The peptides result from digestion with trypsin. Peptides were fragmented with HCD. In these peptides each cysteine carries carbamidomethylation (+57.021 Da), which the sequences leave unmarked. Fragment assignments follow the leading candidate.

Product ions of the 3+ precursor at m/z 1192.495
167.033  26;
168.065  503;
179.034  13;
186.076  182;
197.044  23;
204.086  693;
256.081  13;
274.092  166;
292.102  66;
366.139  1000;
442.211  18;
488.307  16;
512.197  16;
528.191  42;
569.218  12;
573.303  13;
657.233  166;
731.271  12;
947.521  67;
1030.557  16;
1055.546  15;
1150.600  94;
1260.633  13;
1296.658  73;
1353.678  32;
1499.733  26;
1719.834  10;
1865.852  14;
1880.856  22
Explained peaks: 366.139 -> HexHexNAc oxonium, 204.086 -> HexNAc oxonium, 168.065 -> HexNAc-2H2O oxonium, 186.076 -> HexNAc-H2O oxonium, 274.092 -> NeuAc-H2O oxonium, 657.233 -> HexHexNAcNeuAc oxonium, 1150.600 -> Y1, 1296.658 -> Y1+Fuc, 947.521 -> Y0, 292.102 -> NeuAc oxonium, 528.191 -> Hex2HexNAc oxonium, 1353.678 -> Y2, 1499.733 -> Y2+Fuc, 442.211 -> b4-H2O, 488.307 -> y4, 512.197 -> HexHexNAcFuc oxonium, 573.303 -> b5
Plausible peptides:
1. N[+2627.9465]MTLLVEK [0.90]
PTMs: an N-glycan of composition HexNAc6Hex6Fuc1NeuAc1 on N1; Molecular formula: C142H239N17O85S; Theoretical neutral mass: 3574.4623 Da; Share of listed intensity explained: 94%; Bond coverage: 2 of 7; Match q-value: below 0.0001; Residues whose order the peaks leave open: N1-L4, V6-K8